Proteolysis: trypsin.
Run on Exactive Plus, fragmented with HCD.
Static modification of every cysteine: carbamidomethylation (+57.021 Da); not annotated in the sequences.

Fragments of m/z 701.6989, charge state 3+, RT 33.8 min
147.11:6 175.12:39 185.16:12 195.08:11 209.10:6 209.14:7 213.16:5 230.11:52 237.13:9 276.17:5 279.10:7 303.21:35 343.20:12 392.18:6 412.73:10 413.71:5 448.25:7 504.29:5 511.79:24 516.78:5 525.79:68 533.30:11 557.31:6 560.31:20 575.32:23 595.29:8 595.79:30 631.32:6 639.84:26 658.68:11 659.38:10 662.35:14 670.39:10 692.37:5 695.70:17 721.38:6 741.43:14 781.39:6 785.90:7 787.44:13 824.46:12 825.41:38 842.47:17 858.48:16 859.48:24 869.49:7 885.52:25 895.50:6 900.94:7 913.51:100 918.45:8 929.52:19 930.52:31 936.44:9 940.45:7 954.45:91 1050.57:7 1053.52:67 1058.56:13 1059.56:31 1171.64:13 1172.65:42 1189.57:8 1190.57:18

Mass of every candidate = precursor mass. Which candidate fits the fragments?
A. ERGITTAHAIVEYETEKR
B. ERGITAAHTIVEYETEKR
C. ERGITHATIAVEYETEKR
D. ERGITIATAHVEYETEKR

Answer: D, ERGITIATAHVEYETEKR. b and y ions that find a matching peak: 15 for A, 15 for B, 15 for C and 22 for D.

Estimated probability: 0.99
Ion assignments: 175.12 is y1, 209.10 is int. AH, 209.14 is int. HV-CO, 237.13 is int. HV, 303.21 is y2, 392.18 is int. VEY, 412.73 is b8-H2O++, 448.25 is b9-H2O++, 516.78 is b10-H2O++, 525.79 is b10++, 533.30 is y4, 557.31 is b5, 575.32 is b11++, 595.79 is y9++, 631.32 is y10++, 639.84 is b12++, 658.68 is y17+++, 662.35 is y5, 670.39 is b6, 695.70 is p-H2O+++, 721.38 is b13++, 741.43 is b7, 785.90 is b14++, 824.46 is b8-H2O, 825.41 is y6, 842.47 is b8, 885.52 is a9, 895.50 is b9-H2O, 900.94 is b16++, 913.51 is b9, 936.44 is y7-H2O, 954.45 is y7, 1050.57 is b10, 1053.52 is y8, 1190.57 is y9
Another precursor seems to contribute: TQLEAAQVGQVTR/2 at m/z 700.88, with 230.11 is b2, 276.17 is y2, 343.20 is b3, 560.31 is y5, 659.38 is y6, 787.44 is y7, 858.48 is y8, 929.52 is y9, 1058.56 is y10, 1171.64 is y11